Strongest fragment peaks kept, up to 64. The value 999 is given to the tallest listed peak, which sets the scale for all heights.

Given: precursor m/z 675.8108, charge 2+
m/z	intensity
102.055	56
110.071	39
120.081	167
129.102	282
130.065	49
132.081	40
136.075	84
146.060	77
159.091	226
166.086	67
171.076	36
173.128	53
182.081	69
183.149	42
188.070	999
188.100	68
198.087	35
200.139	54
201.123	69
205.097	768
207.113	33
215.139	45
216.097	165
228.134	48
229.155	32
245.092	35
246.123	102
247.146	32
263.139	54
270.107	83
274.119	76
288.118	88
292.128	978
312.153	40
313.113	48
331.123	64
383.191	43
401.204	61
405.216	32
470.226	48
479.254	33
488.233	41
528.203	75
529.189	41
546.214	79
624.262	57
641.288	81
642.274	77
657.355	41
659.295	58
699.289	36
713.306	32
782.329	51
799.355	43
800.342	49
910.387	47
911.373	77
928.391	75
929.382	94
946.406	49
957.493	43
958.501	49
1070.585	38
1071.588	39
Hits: {"NTDNTLGTEISW": 0.99}
Theoretical neutral mass: 1349.6099 Da
Matched intensity: 55%
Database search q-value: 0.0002
Source protein: Non-selective voltage-gated ion channel VDAC3 (VDAC3, Q9Y277)
Residues: 76-87
Protein's organism: Homo sapiens
Stretches of unproven order: N1-T2, N4-T5, G7-E9
Annotation: 102.06 [immonium E], 159.09 [immonium W], 173.13 [int IS-CO], 188.10 [a(2)], 198.09 [b(2)-H2O], 201.12 [int IS], 205.10 [y(1)], 215.14 [int TL], 216.10 [b(2)], 270.11 [int GTE-H2O], 274.12 [y(2)-H2O], 288.12 [int GTE], 292.13 [y(2)], 313.11 [b(3)-H2O], 331.12 [b(3)], 401.20 [int LGTE], 405.22 [y(3)], 528.20 [b(5)-H2O], 529.19 [b(5)-NH3], 546.21 [b(5)], 641.29 [b(6)-H2O], 642.27 [b(6)-NH3], 659.30 [b(6)], 699.29 [b(7)-NH3], 799.36 [b(8)-H2O], 800.34 [b(8)-NH3], 928.39 [b(9)-H2O], 929.38 [b(9)-NH3], 946.41 [b(9)]

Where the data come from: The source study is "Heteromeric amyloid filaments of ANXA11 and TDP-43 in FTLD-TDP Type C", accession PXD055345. Origin (species): Homo sapiens. Experimental condition: material: prefrontal cortex, sarkosyl-insoluble filament extract; clinical group: FTLD-TDP type C; extract: sarkosyl-insoluble, chymotrypsin digest; fraction: 1. Proteolytic enzyme: chymotrypsin. The spectra come from Q Exactive Plus, and fragmentation was by HCD.